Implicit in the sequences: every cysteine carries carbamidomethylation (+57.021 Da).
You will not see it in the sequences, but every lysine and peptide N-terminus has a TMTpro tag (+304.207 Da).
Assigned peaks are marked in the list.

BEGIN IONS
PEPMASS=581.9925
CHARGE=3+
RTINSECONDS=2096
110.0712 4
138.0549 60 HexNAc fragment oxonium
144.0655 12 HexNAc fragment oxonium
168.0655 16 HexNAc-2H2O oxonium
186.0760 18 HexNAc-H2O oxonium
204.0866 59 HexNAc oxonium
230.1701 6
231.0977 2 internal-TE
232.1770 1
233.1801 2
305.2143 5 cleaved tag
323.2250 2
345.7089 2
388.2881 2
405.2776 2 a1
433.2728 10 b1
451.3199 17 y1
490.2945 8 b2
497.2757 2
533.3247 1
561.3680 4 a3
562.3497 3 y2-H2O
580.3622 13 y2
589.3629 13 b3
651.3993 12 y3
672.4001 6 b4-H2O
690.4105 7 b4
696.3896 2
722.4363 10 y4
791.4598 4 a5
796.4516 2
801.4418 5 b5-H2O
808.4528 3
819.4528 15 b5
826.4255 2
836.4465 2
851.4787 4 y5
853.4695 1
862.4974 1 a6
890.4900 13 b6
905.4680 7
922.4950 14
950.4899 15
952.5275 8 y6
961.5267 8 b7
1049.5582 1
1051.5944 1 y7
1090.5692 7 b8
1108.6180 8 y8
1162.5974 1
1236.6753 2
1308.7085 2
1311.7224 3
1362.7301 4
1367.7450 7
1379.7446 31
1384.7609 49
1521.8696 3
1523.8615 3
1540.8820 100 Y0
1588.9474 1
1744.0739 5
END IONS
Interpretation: QGVT[Glycan:O-HexNAc1]EAAEK
Confidence: 0.90
Modifications: O-linked sugar of composition HexNAc1 on T4
Chemical formula: C62[13C]14H128N14[15N]4O27
Matched intensity: 71%
Bond coverage: 8 of 8
Measured neutral mass: 1742.956 Da
Order not fixed by the main ion series: none

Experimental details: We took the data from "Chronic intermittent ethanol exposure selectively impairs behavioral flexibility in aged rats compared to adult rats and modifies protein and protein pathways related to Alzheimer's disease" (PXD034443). Taxonomy: Rattus norvegicus. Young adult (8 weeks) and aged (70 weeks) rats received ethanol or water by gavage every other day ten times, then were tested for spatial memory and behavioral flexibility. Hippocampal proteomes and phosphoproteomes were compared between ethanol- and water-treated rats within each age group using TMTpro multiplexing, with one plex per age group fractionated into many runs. Experimental condition: material: hippocampus; time: young adult (8 weeks old at start); tmt mix: ethanol gavage and water gavage rats; fraction: 18. Enzymatic digestion was performed using trypsin. Mass spectrometer used: Q Exactive HF.